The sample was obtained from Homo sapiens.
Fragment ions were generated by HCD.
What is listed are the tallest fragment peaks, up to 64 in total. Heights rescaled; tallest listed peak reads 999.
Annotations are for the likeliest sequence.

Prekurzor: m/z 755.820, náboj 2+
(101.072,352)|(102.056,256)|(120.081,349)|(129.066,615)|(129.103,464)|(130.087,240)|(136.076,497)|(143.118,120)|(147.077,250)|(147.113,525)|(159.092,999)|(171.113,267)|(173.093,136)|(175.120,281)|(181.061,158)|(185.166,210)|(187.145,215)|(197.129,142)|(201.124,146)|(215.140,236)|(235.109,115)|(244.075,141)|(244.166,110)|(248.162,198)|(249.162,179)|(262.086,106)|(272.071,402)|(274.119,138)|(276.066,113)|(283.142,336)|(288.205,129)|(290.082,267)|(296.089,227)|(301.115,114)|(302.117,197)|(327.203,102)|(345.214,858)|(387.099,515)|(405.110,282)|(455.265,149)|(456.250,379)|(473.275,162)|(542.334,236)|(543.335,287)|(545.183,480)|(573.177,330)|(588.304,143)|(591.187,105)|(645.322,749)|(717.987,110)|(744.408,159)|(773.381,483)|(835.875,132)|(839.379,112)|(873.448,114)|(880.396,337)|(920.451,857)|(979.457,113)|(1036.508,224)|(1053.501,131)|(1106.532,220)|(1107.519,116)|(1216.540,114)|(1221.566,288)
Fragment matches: 147.11 [y1 +K], 248.16 [y2 +T], 345.21 [y3 +P], 473.28 [y4 +Q], 588.30 [y5 +D], 645.32 [y6 +G], 773.38 [y7 +Q], 920.45 [y8 +F], 1106.53 [y9 +W], 1221.57 [y10 +D], 290.08 [b2 +Q[+0.9840]C[+57.0215]], 405.11 [b3 +D], 591.19 [b4 +W], 129.10 [y1-H2O], 130.09 [y1-NH3], 327.20 [y3-H2O], 455.27 [y4-H2O], 456.25 [y4-NH3], 272.07 [b2-H2O], 387.10 [b3-H2O], 573.18 [b4-H2O], 102.06 [a1], 262.09 [a2], 274.12 [internal DW-CO], 276.07 [internal C[+57.0215]D], 301.12 [internal QGD], 302.12 [internal DW], 101.07 [immonium Q], 120.08 [immonium F], 159.09 [immonium W]
Best match: Q[+0.9840]C[+57.0215]DWFQGDQPTK
Estimated confidence: 99%
Chemical formula: C65H91N17O23S | Monoisotopic mass: 1509.6194 Da | Cleavages seen: 10 of 11 | From protein: Collagen alpha-3(VI) chain (COL6A3, P12111) | Position in protein: 2835-2846 | Taxon: Homo sapiens | Observed mass: 1509.625 Da | Residues the ladder does not order: Q1-C2